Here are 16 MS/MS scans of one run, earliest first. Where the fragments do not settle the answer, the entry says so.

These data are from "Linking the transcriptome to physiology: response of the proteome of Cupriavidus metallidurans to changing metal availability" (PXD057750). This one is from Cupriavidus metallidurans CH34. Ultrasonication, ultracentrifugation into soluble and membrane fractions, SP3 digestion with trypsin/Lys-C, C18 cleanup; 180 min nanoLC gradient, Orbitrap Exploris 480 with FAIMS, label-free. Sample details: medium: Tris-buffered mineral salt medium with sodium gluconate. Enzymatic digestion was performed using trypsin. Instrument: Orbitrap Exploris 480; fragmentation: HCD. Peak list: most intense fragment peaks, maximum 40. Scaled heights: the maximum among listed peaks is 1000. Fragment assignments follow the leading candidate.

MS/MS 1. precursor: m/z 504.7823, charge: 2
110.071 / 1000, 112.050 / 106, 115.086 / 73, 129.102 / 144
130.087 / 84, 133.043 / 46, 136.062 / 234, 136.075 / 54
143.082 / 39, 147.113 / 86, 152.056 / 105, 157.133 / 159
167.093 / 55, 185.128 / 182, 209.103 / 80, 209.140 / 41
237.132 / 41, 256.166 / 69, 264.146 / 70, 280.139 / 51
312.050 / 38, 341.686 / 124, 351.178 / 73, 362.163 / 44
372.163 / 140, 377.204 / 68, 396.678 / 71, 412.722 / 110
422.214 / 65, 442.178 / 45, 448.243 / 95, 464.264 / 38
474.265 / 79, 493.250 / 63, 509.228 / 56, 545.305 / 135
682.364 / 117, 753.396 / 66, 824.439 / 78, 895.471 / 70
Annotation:
m/z 147.11: y1
m/z 474.27: y5
m/z 545.31: y6
m/z 682.36: y7
m/z 341.69: y7²⁺
m/z 753.40: y8
m/z 377.20: y8²⁺
m/z 824.44: y9
m/z 412.72: y9²⁺
m/z 895.47: y10
m/z 448.24: y10²⁺
m/z 185.13: b2
m/z 256.17: b3
m/z 464.26: b5
m/z 129.10: y1-H2O
m/z 130.09: y1-NH3
m/z 157.13: a2
m/z 115.09: internal-AA-CO
m/z 143.08: internal-AA
m/z 209.10: internal-AH
m/z 280.14: internal-AAH
m/z 351.18: internal-AAAH
m/z 110.07: imm(H)
Peptide: IAAAHAAAGQK
Match confidence: very high, 99%
Calculated mass: 1007.5512 Da
Order taken from the database: A7-Q10

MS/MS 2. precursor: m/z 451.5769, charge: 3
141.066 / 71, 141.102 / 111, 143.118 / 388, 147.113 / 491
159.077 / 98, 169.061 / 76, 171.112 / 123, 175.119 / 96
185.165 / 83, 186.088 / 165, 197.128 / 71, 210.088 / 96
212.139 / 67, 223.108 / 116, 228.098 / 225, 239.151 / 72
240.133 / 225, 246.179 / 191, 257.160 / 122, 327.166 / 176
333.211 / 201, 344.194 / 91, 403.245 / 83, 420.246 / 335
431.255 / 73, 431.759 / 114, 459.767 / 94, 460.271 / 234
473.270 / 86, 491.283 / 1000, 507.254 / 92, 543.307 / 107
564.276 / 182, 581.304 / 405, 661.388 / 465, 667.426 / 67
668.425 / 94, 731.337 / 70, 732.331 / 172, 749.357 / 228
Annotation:
m/z 147.11: y1
m/z 246.18: y2
m/z 333.21: y3
m/z 420.25: y4
m/z 491.28: y5
m/z 661.39: y7
m/z 257.16: b2
m/z 344.19: b3
m/z 507.25: b4
m/z 564.28: b5
m/z 749.36: b7
m/z 473.27: y5-H2O
m/z 239.15: b2-H2O
m/z 240.13: b2-NH3
m/z 327.17: b3-NH3
m/z 731.34: b7-H2O
m/z 732.33: b7-NH3
m/z 141.07: internal-AS-H2O
m/z 143.12: internal-GI-CO
m/z 159.08: internal-AS
m/z 171.11: internal-GI
m/z 186.09: internal-GQ
Peptide: KQSYGQGIASSVK
Match confidence: very high, 99%
Calculated mass: 1351.7096 Da
Order taken from the database: K1-Q2

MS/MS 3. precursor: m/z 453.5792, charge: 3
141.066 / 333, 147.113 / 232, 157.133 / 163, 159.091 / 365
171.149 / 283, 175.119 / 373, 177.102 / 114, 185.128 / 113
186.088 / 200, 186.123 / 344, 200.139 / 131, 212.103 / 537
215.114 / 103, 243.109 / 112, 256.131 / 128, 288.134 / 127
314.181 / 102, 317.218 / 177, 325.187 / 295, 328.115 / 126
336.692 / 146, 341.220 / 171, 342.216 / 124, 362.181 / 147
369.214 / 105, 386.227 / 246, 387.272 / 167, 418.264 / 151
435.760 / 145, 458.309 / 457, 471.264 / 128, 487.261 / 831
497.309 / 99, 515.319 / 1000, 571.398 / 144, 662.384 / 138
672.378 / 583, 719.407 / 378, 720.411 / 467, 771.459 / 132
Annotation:
m/z 175.12: y1
m/z 387.27: y3
m/z 458.31: y4
m/z 571.40: y5
Peptide: KENTN[Deamidated]EALALVR
Match confidence: low, 40%
Other candidates: KEN[Deamidated]TNEALALVR (very low, 35%); something unlisted (very low, 25%)

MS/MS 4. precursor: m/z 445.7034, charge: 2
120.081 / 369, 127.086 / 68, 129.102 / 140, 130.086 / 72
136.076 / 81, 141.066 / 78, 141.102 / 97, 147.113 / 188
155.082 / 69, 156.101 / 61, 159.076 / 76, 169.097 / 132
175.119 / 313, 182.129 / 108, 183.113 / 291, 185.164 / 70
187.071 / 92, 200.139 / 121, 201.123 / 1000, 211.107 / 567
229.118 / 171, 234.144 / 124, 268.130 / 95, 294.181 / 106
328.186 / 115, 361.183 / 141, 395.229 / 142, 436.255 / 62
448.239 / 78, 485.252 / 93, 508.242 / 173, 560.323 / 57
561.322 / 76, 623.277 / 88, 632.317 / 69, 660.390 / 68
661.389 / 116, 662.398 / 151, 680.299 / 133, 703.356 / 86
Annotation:
m/z 175.12: y1
m/z 361.18: y3
m/z 623.28: y5
m/z 680.30: y6
m/z 211.11: b2
m/z 268.13: b3
m/z 183.11: a2
m/z 120.08: imm(F)
Peptide: LN[Ammonia-loss]GDFADR
Match confidence: moderate, 75%
Other candidates: something unlisted (very low, 25%)

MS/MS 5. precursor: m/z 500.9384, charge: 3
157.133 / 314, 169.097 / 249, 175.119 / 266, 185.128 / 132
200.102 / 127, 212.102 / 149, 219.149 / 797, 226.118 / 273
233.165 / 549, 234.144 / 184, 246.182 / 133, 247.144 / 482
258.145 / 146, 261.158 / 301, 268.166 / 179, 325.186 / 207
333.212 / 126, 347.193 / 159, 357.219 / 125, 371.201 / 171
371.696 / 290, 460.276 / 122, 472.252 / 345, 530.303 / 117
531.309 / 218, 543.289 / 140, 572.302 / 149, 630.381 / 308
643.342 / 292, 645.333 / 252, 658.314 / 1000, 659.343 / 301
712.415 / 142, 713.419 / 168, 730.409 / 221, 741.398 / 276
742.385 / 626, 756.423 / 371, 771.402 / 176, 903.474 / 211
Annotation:
m/z 347.19: y3
m/z 460.28: y4
m/z 730.41: y7
m/z 472.25: b4
m/z 543.29: b5
m/z 658.31: b6
m/z 771.40: b7
m/z 258.15: y2-H2O
Peptide: RVTN[Deamidated]ADLAAQLAEK
Match confidence: high, 90%
Calculated mass: 1499.7944 Da
Order taken from the database: R1-N4, A8-Q10, A12-K14

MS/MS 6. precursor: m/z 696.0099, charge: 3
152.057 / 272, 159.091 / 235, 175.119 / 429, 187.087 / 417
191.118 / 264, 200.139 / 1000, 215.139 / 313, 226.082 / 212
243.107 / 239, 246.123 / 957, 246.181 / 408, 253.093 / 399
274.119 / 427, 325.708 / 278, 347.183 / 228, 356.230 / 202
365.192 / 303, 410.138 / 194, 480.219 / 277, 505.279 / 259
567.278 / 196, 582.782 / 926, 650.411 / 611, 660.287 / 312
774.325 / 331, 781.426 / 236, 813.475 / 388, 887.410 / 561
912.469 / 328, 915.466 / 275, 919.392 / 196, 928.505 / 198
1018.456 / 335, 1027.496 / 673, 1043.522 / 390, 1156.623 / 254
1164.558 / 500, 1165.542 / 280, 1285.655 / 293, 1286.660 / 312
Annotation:
m/z 175.12: y1
m/z 650.41: y5
m/z 325.71: y5²⁺
m/z 813.48: y6
m/z 928.51: y7
m/z 1043.52: y8
m/z 1156.62: y9
m/z 1285.66: y10
m/z 274.12: b2
m/z 200.14: y3-NH3²⁺
m/z 246.12: a2
m/z 159.09: imm(W)
m/z 1286.66: y10 isotope
Peptide: SWQNQGVELDDYPHLKR with an M+1 precursor
Match confidence: very high, 98%
Calculated mass: 2084.0076 Da
Order taken from the database: S1-W2, Q3-V7, P13-K16

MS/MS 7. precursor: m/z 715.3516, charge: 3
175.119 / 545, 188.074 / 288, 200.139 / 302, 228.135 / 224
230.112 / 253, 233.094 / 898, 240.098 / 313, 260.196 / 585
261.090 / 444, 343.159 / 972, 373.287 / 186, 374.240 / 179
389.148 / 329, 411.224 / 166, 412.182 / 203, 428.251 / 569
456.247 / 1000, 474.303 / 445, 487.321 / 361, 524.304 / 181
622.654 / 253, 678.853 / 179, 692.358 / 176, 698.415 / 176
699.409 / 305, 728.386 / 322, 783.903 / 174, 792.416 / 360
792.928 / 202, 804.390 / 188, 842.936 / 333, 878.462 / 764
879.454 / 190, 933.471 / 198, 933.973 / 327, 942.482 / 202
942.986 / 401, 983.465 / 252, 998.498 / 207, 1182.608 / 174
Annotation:
m/z 260.20: y2
m/z 374.24: y3
m/z 804.39: y7
m/z 678.85: y12²⁺
m/z 728.39: y13²⁺
m/z 792.42: y14²⁺
m/z 842.94: y15²⁺
m/z 878.46: y16²⁺
m/z 942.48: y17²⁺
m/z 261.09: b2
m/z 389.15: b3
m/z 783.90: y14-NH3²⁺
m/z 933.47: y17-H2O²⁺
m/z 933.97: y17-NH3²⁺
m/z 998.50: y18-NH3²⁺
m/z 233.09: a2
m/z 200.14: internal-QV-CO
m/z 228.14: internal-QV
m/z 230.11: internal-TQ
m/z 428.25: internal-TQVV
m/z 456.25: internal-QVVE
m/z 942.99: y17²⁺ isotope
Peptide: MEQATQVVERPAD[Dehydrated]GFENIK
Match confidence: low, 55%
Other candidates: MEQATQVVERPADGFE[Dehydrated]NIK (very low, 30%); something unlisted (very low, 15%)

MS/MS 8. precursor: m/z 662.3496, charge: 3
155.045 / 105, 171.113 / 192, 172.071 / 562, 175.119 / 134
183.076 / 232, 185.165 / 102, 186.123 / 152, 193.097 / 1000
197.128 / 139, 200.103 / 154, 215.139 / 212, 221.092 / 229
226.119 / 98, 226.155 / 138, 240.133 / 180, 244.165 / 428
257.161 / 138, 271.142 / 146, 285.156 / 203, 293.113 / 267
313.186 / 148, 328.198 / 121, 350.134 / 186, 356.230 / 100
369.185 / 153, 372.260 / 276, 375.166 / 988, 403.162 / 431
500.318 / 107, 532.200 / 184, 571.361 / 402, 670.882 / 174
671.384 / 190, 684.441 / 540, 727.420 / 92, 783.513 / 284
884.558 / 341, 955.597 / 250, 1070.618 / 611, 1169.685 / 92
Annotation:
m/z 244.17: y2
m/z 372.26: y3
m/z 500.32: y4
m/z 571.36: y5
m/z 684.44: y6
m/z 783.51: y7
m/z 884.56: y8
m/z 955.60: y9
m/z 1070.62: y10
m/z 1169.69: y11
m/z 670.88: y13²⁺
m/z 727.42: y14²⁺
m/z 183.08: b2
m/z 403.16: b4
m/z 532.20: b5
m/z 226.16: y2-H2O
m/z 375.17: a4
m/z 171.11: internal-IG
m/z 172.07: internal-GN
m/z 193.10: internal-GY-CO
m/z 200.10: internal-AQ
m/z 221.09: internal-GY
m/z 257.16: internal-QK
m/z 271.14: internal-GNV
m/z 285.16: internal-IGN
m/z 293.11: internal-YE
m/z 313.19: internal-IAQ
m/z 328.20: internal-AQK
m/z 350.13: internal-GYE
m/z 671.38: y13²⁺ isotope
Peptide: [Glu->pyro-Glu]-EAGYEIGNVDATVIAQKPK
Match confidence: moderate, 75%
Other candidates: something unlisted (very low, 25%)

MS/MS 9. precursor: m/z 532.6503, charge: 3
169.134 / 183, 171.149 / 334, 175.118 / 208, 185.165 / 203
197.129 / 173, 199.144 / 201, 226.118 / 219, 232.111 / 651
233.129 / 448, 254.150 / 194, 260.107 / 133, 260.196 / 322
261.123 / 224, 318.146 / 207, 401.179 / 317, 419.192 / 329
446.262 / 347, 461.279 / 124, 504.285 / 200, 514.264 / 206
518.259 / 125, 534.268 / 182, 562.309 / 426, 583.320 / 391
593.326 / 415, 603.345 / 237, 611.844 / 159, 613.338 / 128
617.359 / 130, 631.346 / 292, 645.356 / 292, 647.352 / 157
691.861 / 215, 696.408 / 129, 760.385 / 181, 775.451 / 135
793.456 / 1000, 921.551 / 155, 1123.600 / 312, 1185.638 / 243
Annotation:
m/z 175.12: y1
m/z 645.36: y5
m/z 760.39: y6
m/z 1185.64: y10
m/z 593.33: y10²⁺
m/z 199.14: b2
m/z 171.15: a2
Peptide: VVIVPSLKDEEVIR
Match confidence: high, 85%
Other candidates: something unlisted (very low, 15%)
Calculated mass: 1594.9294 Da
Order taken from the database: I3-V4, P5-K8, E10-I13

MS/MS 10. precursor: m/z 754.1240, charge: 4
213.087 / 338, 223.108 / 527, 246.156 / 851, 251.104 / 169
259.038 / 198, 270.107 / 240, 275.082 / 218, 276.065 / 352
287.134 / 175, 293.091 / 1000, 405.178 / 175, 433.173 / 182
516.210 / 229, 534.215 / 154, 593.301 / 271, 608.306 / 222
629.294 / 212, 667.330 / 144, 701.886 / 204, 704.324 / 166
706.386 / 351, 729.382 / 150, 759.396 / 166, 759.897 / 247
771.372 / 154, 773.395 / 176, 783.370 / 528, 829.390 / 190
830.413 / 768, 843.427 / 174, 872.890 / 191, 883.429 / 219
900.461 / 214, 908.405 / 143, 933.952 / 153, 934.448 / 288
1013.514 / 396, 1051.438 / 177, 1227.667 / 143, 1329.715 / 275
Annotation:
m/z 246.16: y2
m/z 667.33: y12²⁺
m/z 783.37: y14²⁺
m/z 883.43: y16²⁺
m/z 933.95: y17²⁺
m/z 593.30: b6
m/z 706.39: b7
m/z 900.46: b9-H2O
m/z 934.45: y17²⁺ isotope
Peptide: VN[Deamidated]AGHLIPDTQTTVTMEEGRPAYVADAR
Match confidence: high, 85%
Other candidates: something unlisted (very low, 15%)
Calculated mass: 3012.4611 Da
Order taken from the database: V1-L6, P8-Q11, T13-V14, T15-M16, E17-D26, A27-R28

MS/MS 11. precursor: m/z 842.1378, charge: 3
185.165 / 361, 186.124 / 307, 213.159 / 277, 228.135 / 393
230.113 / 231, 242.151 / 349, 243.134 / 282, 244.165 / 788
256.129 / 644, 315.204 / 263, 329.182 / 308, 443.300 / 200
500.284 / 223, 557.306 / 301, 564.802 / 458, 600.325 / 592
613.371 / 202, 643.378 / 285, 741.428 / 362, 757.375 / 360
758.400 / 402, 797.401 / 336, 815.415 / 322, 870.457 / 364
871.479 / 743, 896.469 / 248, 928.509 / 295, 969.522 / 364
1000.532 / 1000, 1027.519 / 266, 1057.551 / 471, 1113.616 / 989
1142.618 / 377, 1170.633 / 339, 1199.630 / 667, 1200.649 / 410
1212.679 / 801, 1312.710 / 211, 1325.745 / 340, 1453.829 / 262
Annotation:
m/z 244.17: y2
m/z 315.20: y3
m/z 443.30: y4
m/z 643.38: y6
m/z 758.40: y7
m/z 871.48: y8
m/z 1000.53: y9
m/z 1113.62: y10
m/z 557.31: y10²⁺
m/z 1212.68: y11
m/z 1325.75: y12
m/z 1453.83: y14
m/z 500.28: b4
m/z 613.37: b5
m/z 741.43: b6
m/z 564.80: b10²⁺
m/z 1199.63: b11
m/z 600.33: b11²⁺
m/z 1312.71: b12
m/z 256.13: b2-NH3
m/z 185.17: internal-IV-CO
m/z 213.16: internal-IV
m/z 228.14: internal-VQ
m/z 230.11: internal-QT
m/z 242.15: internal-QL
m/z 243.13: internal-IE
m/z 329.18: internal-AEK
Peptide: SK[Carbamidomethyl]VQLQTTQGAIVIELDAEKAPK
Match confidence: moderate, 70%
Other candidates: something unlisted (very low, 30%)

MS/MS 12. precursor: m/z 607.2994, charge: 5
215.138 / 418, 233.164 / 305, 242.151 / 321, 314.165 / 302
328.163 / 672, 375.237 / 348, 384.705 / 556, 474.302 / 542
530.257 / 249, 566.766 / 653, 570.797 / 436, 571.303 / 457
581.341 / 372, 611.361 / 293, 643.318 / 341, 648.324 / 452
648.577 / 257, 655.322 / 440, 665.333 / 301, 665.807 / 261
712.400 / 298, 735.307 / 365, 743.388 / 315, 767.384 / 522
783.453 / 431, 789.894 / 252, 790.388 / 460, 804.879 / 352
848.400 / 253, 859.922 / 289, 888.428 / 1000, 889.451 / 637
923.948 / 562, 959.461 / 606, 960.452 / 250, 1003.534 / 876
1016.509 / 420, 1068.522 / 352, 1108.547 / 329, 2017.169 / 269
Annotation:
m/z 375.24: y3
m/z 474.30: y4
m/z 611.36: y5
m/z 712.40: y6
m/z 783.45: y7
m/z 1003.53: y9
m/z 570.80: y10²⁺
m/z 859.92: y15²⁺
m/z 888.43: y16²⁺
m/z 923.95: y17²⁺
m/z 959.46: y18²⁺
m/z 655.32: internal-PTGVYH
m/z 571.30: y10²⁺ isotope
Peptide: EAFPTGVYHLAAGGETTW[Trp->Kynurenin]HGYATHVLSR
Match confidence: very low, 35%
Other candidates: something unlisted (moderate, 65%)

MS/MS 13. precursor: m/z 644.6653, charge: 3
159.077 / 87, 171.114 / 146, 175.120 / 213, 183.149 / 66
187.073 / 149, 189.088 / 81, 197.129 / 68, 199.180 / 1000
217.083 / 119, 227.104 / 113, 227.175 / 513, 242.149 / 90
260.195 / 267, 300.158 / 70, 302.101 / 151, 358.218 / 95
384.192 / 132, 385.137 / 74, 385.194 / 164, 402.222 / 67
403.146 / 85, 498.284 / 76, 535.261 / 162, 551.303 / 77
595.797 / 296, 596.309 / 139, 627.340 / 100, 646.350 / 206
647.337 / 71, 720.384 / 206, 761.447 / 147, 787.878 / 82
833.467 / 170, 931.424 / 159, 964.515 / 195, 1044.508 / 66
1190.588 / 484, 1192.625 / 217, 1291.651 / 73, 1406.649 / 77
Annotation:
m/z 260.20: y2
m/z 535.26: y4
m/z 720.38: y5
m/z 833.47: y6
m/z 1190.59: y9
m/z 595.80: y9²⁺
m/z 1291.65: y10
m/z 1406.65: y11
m/z 227.18: b2
m/z 787.88: y13-H2O²⁺
m/z 199.18: a2
m/z 159.08: internal-GE-CO
m/z 171.11: internal-LG
m/z 187.07: internal-GE
m/z 189.09: internal-DT-CO
m/z 217.08: internal-DT
m/z 227.10: internal-PE
m/z 300.16: internal-LGE
m/z 403.15: internal-GEDT
Peptide: LLLGEDTPEMLK[Carbamidomethyl]C[Carbamidomethyl]DLK
Match confidence: moderate, 70%
Other candidates: something unlisted (very low, 30%)

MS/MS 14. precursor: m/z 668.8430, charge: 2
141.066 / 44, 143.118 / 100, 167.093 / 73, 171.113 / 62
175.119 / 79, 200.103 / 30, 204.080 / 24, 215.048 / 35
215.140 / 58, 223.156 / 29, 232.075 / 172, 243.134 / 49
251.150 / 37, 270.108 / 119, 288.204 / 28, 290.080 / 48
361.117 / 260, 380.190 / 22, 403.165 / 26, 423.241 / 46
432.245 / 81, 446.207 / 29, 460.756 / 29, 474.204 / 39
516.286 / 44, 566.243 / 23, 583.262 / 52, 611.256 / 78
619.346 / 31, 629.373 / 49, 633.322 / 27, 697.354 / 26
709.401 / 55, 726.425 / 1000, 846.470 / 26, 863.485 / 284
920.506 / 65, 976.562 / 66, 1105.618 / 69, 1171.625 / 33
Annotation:
m/z 175.12: y1
m/z 288.20: y2
m/z 516.29: y4
m/z 629.37: y5
m/z 726.43: y6
m/z 863.49: y7
m/z 432.25: y7²⁺
m/z 976.56: y8
m/z 1105.62: y9
m/z 633.32: y10²⁺
m/z 232.08: b2
m/z 361.12: b3
m/z 474.20: b4
m/z 611.26: b5
m/z 709.40: y6-NH3
m/z 846.47: y7-NH3
m/z 204.08: a2
m/z 446.21: a4
m/z 583.26: a5
m/z 215.14: internal-EI-CO
m/z 223.16: internal-IH-CO
m/z 243.13: internal-EI
m/z 251.15: internal-IH
m/z 290.08: internal-C[Carbamidomethyl]E
m/z 380.19: internal-EIH
m/z 403.17: internal-C[Carbamidomethyl]EI
Peptide: AC[Carbamidomethyl]EIHPLNNLR
Match confidence: very high, 99%
Calculated mass: 1335.6718 Da
Order taken from the database: none

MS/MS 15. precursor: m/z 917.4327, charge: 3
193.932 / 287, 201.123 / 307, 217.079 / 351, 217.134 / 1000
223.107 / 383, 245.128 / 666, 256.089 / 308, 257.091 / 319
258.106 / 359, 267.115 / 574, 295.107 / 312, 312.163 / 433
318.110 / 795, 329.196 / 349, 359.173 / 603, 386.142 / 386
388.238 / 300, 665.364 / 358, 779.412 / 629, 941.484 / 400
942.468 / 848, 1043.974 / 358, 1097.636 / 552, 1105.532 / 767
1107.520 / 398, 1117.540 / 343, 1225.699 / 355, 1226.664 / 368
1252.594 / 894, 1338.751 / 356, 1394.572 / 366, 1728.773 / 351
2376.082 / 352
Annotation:
m/z 665.36: y5
m/z 779.41: y6
m/z 942.47: y7
m/z 1105.53: y8
m/z 1252.59: y9
m/z 318.11: b3
m/z 359.17: internal-PFN
Peptide: GEMLSFPFNSSTTVFYYNK[Carbamidomethyl]DAFK
Match confidence: very low, 35%
Other candidates: something unlisted (moderate, 65%)

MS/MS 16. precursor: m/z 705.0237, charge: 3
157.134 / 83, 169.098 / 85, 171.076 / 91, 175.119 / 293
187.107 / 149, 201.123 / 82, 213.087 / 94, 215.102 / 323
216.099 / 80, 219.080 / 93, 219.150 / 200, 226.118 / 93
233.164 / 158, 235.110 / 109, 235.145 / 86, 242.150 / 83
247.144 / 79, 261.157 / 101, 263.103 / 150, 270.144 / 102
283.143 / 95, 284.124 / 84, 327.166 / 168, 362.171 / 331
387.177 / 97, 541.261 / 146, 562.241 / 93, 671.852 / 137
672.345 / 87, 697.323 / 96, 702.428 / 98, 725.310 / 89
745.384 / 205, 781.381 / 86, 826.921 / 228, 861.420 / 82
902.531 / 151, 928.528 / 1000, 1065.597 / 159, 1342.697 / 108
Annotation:
m/z 175.12: y1
m/z 702.43: y6
m/z 928.53: y8
m/z 1065.60: y9
m/z 1342.70: y12
m/z 671.85: y12²⁺
m/z 745.38: y13²⁺
m/z 826.92: y14²⁺
m/z 215.10: b2
m/z 362.17: b3
m/z 697.32: b12-H2O²⁺
m/z 187.11: a2
m/z 219.15: internal-FV-CO
m/z 235.11: internal-DF-CO
m/z 247.14: internal-FV
m/z 263.10: internal-DF
Peptide: VDFVYFGGYHPEMGLLLR
Match confidence: very high, 99%
Calculated mass: 2112.0503 Da
Order taken from the database: V1-D2, G7-Y9, P11-E12, M13-L17